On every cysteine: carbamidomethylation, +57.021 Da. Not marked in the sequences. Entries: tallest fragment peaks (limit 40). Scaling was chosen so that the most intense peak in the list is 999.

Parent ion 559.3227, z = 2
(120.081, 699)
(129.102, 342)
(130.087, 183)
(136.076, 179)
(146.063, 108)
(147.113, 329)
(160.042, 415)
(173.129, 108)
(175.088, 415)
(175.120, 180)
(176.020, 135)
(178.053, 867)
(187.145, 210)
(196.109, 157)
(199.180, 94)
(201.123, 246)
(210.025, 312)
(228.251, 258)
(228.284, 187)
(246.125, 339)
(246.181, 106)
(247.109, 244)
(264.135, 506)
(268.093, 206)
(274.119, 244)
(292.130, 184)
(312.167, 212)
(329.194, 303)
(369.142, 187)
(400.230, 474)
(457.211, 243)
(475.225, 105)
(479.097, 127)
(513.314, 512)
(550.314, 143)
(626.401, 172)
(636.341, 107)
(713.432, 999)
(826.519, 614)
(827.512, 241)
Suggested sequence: QYISLLAPGR
Probability: 99%
Modifications: none
Formula: C51H84N14O14
Calculated mass: 1116.6291 Da
Error: +1.5 ppm
Backbone bonds with an ion: 7 of 9
Residues the ladder does not order: Q1-Y2, P8-G9
Interpreted peaks:
| m/z | ion |
|---|---|
| 136.08 | imm. Y |
| 173.13 | internal IS-CO |
| 175.12 | y1 |
| 201.12 | internal IS |
| 264.14 | a2 |
| 274.12 | b2-H2O |
| 292.13 | b2 |
| 312.17 | y3-NH3 |
| 329.19 | y3 |
| 400.23 | y4 |
| 475.23 | b4-NH3 |
| 513.31 | y5 |
| 550.31 | precursor-H2O^2 |
| 626.40 | y6 |
| 713.43 | y7 |
| 826.52 | y8 |

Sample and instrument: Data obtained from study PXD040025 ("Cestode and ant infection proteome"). Sample from Temnothorax nylanderi. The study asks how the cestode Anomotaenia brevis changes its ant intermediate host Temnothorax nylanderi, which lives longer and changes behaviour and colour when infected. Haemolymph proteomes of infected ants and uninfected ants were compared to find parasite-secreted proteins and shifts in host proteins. Enzyme used for proteolysis: trypsin. Fragmentation: HCD; instrument: Q Exactive HF.